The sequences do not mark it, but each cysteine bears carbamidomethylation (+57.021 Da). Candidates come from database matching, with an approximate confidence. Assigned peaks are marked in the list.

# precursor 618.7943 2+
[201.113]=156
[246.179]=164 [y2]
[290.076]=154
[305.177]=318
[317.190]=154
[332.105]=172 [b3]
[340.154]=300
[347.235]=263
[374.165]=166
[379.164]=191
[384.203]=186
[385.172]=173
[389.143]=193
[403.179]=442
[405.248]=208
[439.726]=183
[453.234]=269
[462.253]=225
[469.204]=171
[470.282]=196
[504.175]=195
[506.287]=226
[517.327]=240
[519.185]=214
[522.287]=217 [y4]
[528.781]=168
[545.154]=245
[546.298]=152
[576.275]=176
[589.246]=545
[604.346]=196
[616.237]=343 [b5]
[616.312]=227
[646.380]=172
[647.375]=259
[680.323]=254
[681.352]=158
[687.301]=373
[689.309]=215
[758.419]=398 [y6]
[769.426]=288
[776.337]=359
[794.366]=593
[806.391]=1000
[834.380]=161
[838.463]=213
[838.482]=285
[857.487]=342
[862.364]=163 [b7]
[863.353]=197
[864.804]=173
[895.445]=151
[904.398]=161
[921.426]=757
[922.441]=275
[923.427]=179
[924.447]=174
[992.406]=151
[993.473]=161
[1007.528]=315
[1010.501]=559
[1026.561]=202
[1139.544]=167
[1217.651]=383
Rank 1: SEDFHVFEVK
Confidence: leaning, 75%
Other contenders: another sequence or form [doubtful, 25%]

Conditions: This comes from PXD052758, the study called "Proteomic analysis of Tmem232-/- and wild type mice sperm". The sample originates from Mus musculus. Experimental condition: material: sperm from caudal epididymis; time: 8 weeks old; multiplexed genotypes: Tmem232 knockout and wild type. The sample was digested using trypsin. Tandem mass spectra were obtained on timsTOF Pro. Charge deconvolution was applied to those fragments whose charge was readable.